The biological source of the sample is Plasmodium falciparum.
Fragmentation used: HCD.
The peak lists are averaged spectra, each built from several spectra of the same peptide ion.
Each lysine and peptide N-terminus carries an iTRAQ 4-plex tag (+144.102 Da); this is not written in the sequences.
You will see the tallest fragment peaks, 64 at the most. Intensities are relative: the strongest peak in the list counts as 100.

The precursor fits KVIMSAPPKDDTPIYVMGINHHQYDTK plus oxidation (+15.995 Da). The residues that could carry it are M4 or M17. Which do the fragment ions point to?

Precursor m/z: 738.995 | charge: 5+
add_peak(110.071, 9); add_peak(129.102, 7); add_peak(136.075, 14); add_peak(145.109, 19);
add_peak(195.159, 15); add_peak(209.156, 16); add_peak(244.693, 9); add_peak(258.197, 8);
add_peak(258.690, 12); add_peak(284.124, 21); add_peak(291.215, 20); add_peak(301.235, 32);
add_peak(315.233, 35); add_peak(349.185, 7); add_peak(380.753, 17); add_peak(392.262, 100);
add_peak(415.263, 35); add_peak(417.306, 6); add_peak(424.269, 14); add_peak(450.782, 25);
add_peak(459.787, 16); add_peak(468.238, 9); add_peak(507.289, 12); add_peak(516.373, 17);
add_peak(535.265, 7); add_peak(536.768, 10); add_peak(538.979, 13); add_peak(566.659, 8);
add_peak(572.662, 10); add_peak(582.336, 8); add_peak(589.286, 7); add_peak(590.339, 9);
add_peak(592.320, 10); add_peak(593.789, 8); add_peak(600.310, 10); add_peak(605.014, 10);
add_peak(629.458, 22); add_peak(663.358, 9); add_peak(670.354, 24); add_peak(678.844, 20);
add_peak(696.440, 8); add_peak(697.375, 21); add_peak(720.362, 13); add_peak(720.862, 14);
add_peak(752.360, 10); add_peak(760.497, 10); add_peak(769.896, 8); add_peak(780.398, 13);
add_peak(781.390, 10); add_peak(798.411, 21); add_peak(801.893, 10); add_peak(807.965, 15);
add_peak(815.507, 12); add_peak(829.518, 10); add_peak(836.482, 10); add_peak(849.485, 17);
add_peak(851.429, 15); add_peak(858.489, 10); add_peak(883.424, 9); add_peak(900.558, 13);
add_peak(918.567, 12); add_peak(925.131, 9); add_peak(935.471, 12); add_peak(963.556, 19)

M17, not M4, is consistent with b4^2 at 380.753, b6^2 at 459.787 and b14^2 at 963.556. The position is M17, as in KVIMSAPPKDDTPIYVM[Oxidation]GINHHQYDTK.

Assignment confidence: 99%
Assigned peaks:
m/z 392.26: y2
m/z 415.26: b5-H2O^2
m/z 315.23: b3^2
m/z 450.78: b6-H2O^2
m/z 670.35: y4
m/z 629.46: b3
m/z 798.41: y5
m/z 678.84: y10^2
m/z 291.22: y1
m/z 963.56: b14^2
m/z 145.11: tag ion
m/z 380.75: b4^2
m/z 516.37: b2
m/z 849.49: b12-H2O^2
m/z 459.79: b6^2
m/z 209.16: b1^2
m/z 807.97: b11^2
m/z 851.43: y13-CH4SO^2
m/z 136.08: immonium Y
m/z 424.27: b5^2
m/z 720.86: y11-CH4SO^2 iso1
m/z 780.40: y5-H2O
m/z 538.98: b11^3
m/z 720.36: y11-CH4SO^2
m/z 900.56: b6-H2O
m/z 258.69: b2^2
m/z 507.29: y3
m/z 918.57: b6
m/z 935.47: y6
m/z 858.49: b12^2
m/z 605.01: b13^3
m/z 752.36: y11^2
m/z 760.50: b4
m/z 781.39: y5-NH3
m/z 801.89: y12^2
m/z 572.66: b12^3
m/z 536.77: y7^2
m/z 829.52: b5-H2O
m/z 600.31: internal PKDD
m/z 883.42: y13^2
m/z 468.24: y6^2
m/z 110.07: immonium H
m/z 925.13: y21^3
m/z 769.90: y12-CH4SO^2
m/z 593.79: y8^2
m/z 582.34: internal PPKD
m/z 589.29: y13^3
m/z 417.31: b1